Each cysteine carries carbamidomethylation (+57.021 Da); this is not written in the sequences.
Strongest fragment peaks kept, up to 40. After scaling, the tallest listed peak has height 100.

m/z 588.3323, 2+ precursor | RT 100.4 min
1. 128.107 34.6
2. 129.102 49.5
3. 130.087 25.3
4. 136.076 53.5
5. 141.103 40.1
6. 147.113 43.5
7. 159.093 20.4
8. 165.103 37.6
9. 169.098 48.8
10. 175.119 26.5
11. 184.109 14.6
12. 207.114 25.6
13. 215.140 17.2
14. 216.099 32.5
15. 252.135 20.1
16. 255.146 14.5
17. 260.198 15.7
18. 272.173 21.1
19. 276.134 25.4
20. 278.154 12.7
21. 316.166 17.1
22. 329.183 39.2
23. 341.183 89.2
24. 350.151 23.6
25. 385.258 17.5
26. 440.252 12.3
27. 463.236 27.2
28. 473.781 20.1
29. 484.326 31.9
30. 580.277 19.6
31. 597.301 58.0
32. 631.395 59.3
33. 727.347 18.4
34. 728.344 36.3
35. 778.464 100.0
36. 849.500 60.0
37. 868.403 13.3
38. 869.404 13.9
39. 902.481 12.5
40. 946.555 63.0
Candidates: {"AGTPAFFVLPR": 0.99}
Modified residues: none; Chemical formula: C57H86N14O13; Matched intensity: 35%; Cleavages seen: 8 of 10; Protein match: Cns1/TTC4 wheel domain-containing protein (A0A8R2AKI1); Location: 361-371; Species: Bombyx mori
Peak assignments: y1 175.119 | y2 272.173 | y3 385.258 | y4 484.326 | y5 631.395 | y6 778.464 | y7 849.500 | y8 946.555 | y8²⁺ 473.781 | y2-NH3 255.146 | int PAF 316.166 | int PAFF 463.236

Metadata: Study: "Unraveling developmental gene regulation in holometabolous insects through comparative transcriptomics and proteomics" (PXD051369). Material from Bombyx mori was analysed. Conditions of this sample: material: whole animal; time: pupa, day 3 post-pupation; stage: pupa. Digestion of the proteins employed trypsin. MS/MS on Orbitrap Exploris 480, fragmentation by HCD.